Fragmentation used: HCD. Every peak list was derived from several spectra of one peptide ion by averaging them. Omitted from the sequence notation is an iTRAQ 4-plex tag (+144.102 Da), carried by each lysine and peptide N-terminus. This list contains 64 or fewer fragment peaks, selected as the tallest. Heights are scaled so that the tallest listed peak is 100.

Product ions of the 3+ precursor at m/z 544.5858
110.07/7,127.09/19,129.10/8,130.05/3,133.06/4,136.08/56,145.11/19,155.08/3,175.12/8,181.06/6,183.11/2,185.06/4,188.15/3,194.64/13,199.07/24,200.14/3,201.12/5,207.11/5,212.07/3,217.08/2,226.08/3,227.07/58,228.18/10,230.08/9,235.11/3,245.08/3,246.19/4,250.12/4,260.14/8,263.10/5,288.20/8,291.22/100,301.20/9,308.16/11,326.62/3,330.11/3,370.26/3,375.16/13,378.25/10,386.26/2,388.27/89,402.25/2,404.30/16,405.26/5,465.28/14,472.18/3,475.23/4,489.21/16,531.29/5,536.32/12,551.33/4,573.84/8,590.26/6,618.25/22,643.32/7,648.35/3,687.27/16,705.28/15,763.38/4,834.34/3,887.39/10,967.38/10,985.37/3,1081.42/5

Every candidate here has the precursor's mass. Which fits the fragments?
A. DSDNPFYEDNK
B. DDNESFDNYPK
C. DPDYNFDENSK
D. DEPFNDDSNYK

DDNESFDNYPK, choice B. In terms of matched b and y ions, the counts are 4 for A, 11 for B, 3 for C and 2 for D.

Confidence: 99%
Explained peaks: 291.22 -> y1; 388.27 -> y2; 194.64 -> y2 2+; 551.33 -> y3; 260.14 -> b1; 375.16 -> b2; 489.21 -> b3; 618.25 -> b4; 705.28 -> b5; 967.38 -> b7; 1081.42 -> b8; 370.26 -> y2-H2O; 648.35 -> y4-NH3; 763.38 -> y5-NH3; 472.18 -> b3-NH3; 687.27 -> b5-H2O; 834.34 -> b6-H2O; 590.26 -> a4; 199.07 -> int(ES-H2O); 207.11 -> int(SF-CO); 217.08 -> int(ES); 230.08 -> int(DN); 235.11 -> int(SF); 263.10 -> int(FD); 136.08 -> Y immonium; 145.11 -> intact tag